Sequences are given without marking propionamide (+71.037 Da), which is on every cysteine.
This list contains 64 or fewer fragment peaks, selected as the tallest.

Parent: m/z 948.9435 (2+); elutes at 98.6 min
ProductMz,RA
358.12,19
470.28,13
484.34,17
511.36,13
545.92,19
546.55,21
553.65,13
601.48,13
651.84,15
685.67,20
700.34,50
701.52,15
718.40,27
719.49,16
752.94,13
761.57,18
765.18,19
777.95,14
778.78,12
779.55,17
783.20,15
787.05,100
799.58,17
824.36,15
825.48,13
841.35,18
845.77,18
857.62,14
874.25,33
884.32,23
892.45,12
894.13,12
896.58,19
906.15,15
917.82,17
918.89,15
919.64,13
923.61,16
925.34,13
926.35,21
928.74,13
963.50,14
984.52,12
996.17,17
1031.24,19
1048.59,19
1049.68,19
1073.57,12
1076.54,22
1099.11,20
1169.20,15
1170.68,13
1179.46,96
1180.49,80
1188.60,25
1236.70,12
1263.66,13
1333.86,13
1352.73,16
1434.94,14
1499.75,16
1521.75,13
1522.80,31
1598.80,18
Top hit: VVTVGDFPEEDYGLDEI (medium, 75%)
Neutral mass: 1895.872 Da
Annotation: 1179.46 is y10; 1180.49 is y10 iso1; 700.34 is b7-H2O; 718.40 is b7; 1188.60 is b11; 926.35 is b9-H2O; 358.12 is y3-H2O; 719.49 is b7 iso1; 824.36 is y7; 701.52 is b7-H2O iso1; 1170.68 is b11-H2O; 1521.75 is b14; 1073.57 is b10

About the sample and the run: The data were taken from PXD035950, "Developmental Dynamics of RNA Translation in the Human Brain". The material is from Homo sapiens. Sample details: material: neurons. The protease here was trypsin. Run on LTQ Orbitrap Velos, fragmented with CID. Low-resolution MS/MS; allow 0.5 m/z on fragment masses.